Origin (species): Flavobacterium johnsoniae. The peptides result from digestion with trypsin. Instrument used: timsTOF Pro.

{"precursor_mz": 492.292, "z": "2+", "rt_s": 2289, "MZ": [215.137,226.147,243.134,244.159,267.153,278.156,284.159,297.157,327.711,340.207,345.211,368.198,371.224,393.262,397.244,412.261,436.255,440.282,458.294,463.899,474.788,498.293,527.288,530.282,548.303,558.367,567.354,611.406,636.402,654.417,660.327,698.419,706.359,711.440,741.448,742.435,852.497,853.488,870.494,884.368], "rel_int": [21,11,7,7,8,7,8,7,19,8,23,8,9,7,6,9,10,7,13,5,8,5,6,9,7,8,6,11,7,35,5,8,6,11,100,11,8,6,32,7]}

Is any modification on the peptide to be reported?
No, nothing to report.

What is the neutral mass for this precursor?
In daltons, 982.569, from (m/z − 1.00728) × 2.

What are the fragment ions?
a2 215.14
b2 243.13
internal SPV 284.16
y6²⁺ 327.71
y3 345.21
y7²⁺ 371.22
internal SPVL 397.24
y4-H2O 440.28
y4 458.29
y6-H2O 636.40
y6 654.42
y7 741.45
y8 870.49

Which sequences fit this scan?
LESPVLTPK, 99%

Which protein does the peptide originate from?
Hypothetical lipoprotein (Fjoh_4103, A5FCF2), residues 177 to 185.

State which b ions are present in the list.
b2.

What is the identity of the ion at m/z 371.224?
m/z 371.224, ion y7²⁺, the last 7 residues (SPVLTPK), charge 2+.